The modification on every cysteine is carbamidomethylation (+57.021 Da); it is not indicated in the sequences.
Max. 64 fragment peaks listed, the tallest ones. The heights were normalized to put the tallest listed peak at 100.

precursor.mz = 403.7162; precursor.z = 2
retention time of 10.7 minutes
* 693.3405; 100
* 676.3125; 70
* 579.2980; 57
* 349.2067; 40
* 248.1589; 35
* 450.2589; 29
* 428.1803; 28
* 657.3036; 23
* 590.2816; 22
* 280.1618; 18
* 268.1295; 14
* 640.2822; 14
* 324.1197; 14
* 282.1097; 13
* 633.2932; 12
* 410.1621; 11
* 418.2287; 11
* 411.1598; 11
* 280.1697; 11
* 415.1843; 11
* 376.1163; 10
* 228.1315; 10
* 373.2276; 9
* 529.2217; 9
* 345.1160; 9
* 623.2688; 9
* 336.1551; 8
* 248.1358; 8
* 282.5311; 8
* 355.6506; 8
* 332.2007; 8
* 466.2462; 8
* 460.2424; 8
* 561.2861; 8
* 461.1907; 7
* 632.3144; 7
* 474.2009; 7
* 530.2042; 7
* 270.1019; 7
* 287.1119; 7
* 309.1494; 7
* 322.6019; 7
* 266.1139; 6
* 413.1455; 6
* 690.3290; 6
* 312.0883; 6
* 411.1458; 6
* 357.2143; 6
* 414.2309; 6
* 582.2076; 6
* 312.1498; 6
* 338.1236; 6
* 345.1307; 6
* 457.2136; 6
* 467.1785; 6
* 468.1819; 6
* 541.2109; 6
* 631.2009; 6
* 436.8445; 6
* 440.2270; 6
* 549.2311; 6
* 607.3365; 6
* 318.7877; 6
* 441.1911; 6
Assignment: LNETTTK
Conf.: 98%
Other contenders: nothing close
Chemical formula: C33H59N9O14; Theoretical neutral mass: 805.4181 Da; Precursor error: -0.4 ppm; Share of listed intensity explained: 41%; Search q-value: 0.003; Protein match: Trigger factor (tig, B8GX17); Residues: 71-77; Species: Caulobacter vibrioides; Cleavage: one end was not made by the enzyme; Order not shown by the fragments: T6-K7
Fragment ions:
228.1315	b2
248.1589	y2
349.2067	y3
441.1911	b4-NH3
450.2589	y4
561.2861	y5-H2O
579.2980	y5
676.3125	y6-NH3
693.3405	y6

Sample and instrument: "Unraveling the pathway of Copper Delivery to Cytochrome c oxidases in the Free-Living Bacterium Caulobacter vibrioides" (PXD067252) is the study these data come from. Source organism: Caulobacter vibrioides NA1000. Sample conditions: strain: NA1000; material: whole cells. The peptides result from digestion with trypsin. Note that the instrument was timsTOF Pro.